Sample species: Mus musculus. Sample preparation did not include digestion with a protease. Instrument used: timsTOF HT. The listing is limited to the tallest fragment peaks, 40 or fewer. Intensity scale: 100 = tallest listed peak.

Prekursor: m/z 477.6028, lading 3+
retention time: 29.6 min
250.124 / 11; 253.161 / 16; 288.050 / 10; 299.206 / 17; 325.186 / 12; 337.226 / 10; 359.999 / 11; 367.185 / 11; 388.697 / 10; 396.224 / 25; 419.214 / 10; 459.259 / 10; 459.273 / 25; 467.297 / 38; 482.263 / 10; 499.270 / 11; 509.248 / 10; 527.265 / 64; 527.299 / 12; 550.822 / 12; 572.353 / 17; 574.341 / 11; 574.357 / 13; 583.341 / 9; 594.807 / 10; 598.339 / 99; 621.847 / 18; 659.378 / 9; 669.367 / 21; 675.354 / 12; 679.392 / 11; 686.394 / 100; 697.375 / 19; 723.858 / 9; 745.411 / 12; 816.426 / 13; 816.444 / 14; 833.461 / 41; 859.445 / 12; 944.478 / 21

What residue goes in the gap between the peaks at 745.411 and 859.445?
A difference of 114.034 is observed; it matches asparagine (N), residue mass 114.043.

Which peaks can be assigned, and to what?
459.273	y4
572.353	y5 +I
686.394	y6 +N
833.461	y7 +F
299.206	b3 +VKA
467.297	b5 +PA
598.339	b6 +M
745.411	b7 +F
859.445	b8 +N
621.847	b11++ +IRN
669.367	y6-NH3
816.444	y7-NH3

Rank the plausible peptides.
VKAPAMFNIRNIG
Assignment confidence: high, 99%
Other possibilities: nothing close

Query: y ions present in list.
y4, y5, y6 and y7.

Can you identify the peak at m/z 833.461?
m/z 833.461 represents y7, namely the last 7 residues (FNIRNIG), charge 1+.

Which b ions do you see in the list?
b3, b5, b6, b7, b8 and b11.